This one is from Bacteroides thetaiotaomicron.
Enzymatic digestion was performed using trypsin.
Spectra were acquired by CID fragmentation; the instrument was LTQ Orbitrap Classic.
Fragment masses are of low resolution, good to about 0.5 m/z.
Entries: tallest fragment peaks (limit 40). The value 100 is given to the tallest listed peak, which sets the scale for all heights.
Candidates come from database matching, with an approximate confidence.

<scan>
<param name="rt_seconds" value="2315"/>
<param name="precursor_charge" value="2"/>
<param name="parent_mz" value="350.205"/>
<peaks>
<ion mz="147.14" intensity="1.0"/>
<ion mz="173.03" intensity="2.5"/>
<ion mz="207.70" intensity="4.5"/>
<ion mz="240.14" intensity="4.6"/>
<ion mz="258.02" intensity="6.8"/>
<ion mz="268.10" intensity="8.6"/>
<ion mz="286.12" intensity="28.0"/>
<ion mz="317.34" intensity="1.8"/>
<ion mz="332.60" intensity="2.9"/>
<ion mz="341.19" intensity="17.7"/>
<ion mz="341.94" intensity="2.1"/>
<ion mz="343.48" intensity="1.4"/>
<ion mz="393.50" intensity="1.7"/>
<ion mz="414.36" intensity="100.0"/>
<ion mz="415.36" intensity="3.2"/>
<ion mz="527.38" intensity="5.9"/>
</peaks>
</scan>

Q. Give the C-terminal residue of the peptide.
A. The residue is lysine (K).

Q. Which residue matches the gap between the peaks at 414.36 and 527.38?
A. Observed 113.02, residue mass 113.08, matched to leucine or isoleucine (L/I).

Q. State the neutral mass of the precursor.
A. 698.395 Da; that is (m/z − 1.00728) times 2.

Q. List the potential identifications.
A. {"DGIPGLK": 0.95}

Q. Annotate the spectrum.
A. 147.14 (y1), 173.03 (b2), 207.70 (y4++), 258.02 (a3), 268.10 (b3-H2O), 286.12 (b3), 341.19 (prec-H2O++), 414.36 (y4), 415.36 (y4 isotope), 527.38 (y5)

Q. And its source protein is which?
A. Large ribosomal subunit protein uL10 (KHY35_24565, A0A943DTP2), residues 101 to 107; it is shared, with other genes numbering 2.

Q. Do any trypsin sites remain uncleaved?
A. No, none.